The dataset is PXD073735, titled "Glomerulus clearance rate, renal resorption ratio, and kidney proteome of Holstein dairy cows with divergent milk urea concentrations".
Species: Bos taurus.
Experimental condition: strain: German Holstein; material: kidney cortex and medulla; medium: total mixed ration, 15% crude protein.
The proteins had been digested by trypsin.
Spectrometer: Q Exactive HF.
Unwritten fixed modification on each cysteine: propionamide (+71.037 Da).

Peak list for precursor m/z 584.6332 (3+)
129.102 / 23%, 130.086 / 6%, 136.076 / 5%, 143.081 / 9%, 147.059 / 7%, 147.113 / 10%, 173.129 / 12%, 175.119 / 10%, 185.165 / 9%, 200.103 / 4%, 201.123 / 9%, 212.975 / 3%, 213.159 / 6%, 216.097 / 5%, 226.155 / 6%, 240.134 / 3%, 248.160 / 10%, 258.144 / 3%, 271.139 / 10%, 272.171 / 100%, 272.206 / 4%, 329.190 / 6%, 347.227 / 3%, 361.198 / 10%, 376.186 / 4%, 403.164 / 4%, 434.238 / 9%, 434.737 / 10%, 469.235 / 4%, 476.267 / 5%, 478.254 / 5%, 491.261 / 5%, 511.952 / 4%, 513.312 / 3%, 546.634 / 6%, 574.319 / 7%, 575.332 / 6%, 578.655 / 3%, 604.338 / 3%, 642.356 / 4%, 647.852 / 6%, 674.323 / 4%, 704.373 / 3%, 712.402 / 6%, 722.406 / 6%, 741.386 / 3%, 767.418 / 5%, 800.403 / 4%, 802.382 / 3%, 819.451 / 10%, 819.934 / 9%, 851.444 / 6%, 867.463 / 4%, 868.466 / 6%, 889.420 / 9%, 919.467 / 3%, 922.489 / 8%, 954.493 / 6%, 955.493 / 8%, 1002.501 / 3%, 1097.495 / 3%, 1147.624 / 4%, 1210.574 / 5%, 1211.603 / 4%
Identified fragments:
143.081: b(2)
175.119: y(1)
216.097: int(SGA)
240.134: int(LSG-H2O)
258.144: int(LSG)
271.139: b(3)
272.171: y(2)
403.164: int(CLD)
674.323: y(5)
741.386: y(14)^2
802.382: y(7)
889.420: y(8)
1002.501: y(9)
ID: AAQIGAHTLSGACLDPR (99%)
Molecular formula: C73H122N24O24S
Calculated mass: 1750.8785 Da
Mass error: -0.4 ppm
Intensity explained: 35%
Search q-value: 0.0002
Organism: Bos taurus
Observed mass: 1750.878 Da
Order taken from the database: I4-T8, G11-A12, C13-D15
Probable co-eluting peptide: IVSPQEALPGR, 2+, precursor 583.83. Ions: b(2) 213.159, y(3) 329.190, y(5) 513.312, y(6) 642.356, y(8) 867.463, y(9) 954.493